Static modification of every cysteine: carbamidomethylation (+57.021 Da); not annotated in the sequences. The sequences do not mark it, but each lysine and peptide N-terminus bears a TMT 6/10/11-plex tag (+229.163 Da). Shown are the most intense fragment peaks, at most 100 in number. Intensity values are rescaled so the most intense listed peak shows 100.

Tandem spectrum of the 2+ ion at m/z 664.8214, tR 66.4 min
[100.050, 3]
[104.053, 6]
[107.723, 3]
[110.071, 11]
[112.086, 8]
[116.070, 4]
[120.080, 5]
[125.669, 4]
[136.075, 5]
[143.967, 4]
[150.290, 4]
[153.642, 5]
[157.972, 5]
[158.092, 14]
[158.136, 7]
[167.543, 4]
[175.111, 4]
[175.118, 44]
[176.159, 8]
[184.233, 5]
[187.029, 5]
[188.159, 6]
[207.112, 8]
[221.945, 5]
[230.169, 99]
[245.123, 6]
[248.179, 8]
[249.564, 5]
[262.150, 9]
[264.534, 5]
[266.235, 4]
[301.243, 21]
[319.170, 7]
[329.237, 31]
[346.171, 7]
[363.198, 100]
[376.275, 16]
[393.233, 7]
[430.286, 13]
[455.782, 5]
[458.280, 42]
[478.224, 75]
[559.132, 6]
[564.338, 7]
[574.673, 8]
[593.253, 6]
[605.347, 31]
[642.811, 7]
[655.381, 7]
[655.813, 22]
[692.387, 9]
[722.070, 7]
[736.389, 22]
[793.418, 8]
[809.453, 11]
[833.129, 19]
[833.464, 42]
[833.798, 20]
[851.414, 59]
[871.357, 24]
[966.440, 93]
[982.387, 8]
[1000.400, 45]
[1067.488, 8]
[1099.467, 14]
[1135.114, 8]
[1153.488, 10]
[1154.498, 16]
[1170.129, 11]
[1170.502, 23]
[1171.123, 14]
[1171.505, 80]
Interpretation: VEFMDDTSR
How sure: 0.99
Competing matches: none in contention
Mods: only the fixed ones
Intensity explained: 62%
Bond coverage: 8 of 8
Organism: Felis catus
Observed mass: 1327.628 Da
Annotated peaks:
  104.053 imm(M)
  112.086 imm(R-NH3)
  120.080 imm(F)
  158.092 y1-NH3+
  175.118 y1+
  230.169 tag ion
  245.123 y2-NH3+
  262.150 y2+
  301.243 a1+
  329.237 b1+
  346.171 y3-NH3+
  363.198 y3+
  430.286 a2+
  458.280 b2+
  478.224 y4+
  593.253 y5+
  605.347 b3+
  655.813 parent-H2O++
  736.389 b4+
  851.414 b5+
  871.357 y7+
  966.440 b6+
  982.387 y8-H2O+
  1000.400 y8+
  1067.488 b7+

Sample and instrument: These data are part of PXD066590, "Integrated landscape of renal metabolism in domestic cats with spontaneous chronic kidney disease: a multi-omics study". Organism(s): Felis catus. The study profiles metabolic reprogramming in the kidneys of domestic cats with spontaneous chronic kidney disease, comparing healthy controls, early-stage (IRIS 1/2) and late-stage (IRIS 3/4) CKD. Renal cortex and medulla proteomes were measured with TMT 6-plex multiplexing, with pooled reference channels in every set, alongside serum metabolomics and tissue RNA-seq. Sample details: material: kidney cortex. Protease for the digest: trypsin. Recorded on Orbitrap Fusion Lumos.